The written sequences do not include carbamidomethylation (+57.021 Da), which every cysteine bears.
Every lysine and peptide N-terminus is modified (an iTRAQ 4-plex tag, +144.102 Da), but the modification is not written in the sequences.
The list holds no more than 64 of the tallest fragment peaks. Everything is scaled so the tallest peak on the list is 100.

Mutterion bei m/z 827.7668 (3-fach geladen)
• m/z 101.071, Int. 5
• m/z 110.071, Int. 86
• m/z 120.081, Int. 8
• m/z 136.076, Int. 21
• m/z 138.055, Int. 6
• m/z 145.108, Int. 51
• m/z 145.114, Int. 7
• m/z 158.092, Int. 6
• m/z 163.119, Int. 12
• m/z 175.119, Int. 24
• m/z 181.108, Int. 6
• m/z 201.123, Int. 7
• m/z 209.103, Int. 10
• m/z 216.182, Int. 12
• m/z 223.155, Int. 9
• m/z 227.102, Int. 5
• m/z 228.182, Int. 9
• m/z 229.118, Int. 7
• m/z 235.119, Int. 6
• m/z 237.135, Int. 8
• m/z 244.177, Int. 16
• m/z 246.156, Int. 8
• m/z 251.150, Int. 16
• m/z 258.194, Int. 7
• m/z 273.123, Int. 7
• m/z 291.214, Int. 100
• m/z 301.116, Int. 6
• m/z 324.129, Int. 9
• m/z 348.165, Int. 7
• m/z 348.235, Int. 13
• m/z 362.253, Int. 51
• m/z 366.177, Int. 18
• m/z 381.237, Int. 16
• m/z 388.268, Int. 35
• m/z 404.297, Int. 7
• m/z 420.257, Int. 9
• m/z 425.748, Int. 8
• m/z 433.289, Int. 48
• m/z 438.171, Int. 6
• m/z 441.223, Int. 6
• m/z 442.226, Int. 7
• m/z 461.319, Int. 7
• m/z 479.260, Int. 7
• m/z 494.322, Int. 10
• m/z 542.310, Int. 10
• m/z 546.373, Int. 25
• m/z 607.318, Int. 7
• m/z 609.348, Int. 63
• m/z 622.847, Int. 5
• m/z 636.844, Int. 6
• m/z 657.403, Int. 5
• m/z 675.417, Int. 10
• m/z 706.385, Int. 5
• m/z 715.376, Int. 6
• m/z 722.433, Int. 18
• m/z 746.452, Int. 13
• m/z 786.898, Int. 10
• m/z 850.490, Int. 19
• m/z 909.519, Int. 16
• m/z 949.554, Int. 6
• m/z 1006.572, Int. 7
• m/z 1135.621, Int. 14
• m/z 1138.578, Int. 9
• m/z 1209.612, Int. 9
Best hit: VHLDIQVGEHANDYAEIAAK (0.99)
Modifications: only the fixed ones
Calculated monoisotopic mass: 2480.2903 Da
Precursor error: -4.7 ppm
Share of listed intensity explained: 76%
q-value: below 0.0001
Source protein: Transmembrane emp24 domain-containing protein 9 (Tmed9, Q99KF1)
Location: 139-158
Protein's organism: Mus musculus
Neutral mass: 2480.279 Da
Residues whose order the peaks leave open: N12-D13
Assignments: imm. Q (101.071); imm. H (110.071); imm. Y (136.076); cleaved tag (145.108); int HA-CO (181.108); int LD-CO (201.123); int HA (209.103); a1 (216.182); int HL-CO (223.155); int LD (229.118); b1 (244.177); int HL (251.150); y1 (291.214); int AND (301.116); int GEH (324.129); y2 (362.253); int HLD (366.177); b2 (381.237); b6++ (425.748); y3 (433.289); int HAND (438.171); int HLDI (479.260); b3 (494.322); y4 (546.373); b4 (609.348); b10++ (636.844); y5-H2O (657.403); y5 (675.417); b5 (722.433); y6 (746.452); b13++ (786.898); b6 (850.490); y7 (909.519); b7 (949.554); b8 (1006.572); b9 (1135.621); y9 (1138.578); y10 (1209.612)

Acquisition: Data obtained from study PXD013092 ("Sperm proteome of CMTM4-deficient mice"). The sample under study is from Mus musculus. Conditions of this sample: material: sperm; itraq mix: Cmtm4 knockout and wild type. Digestion of the proteins employed trypsin. For these measurements the instrument was Q Exactive.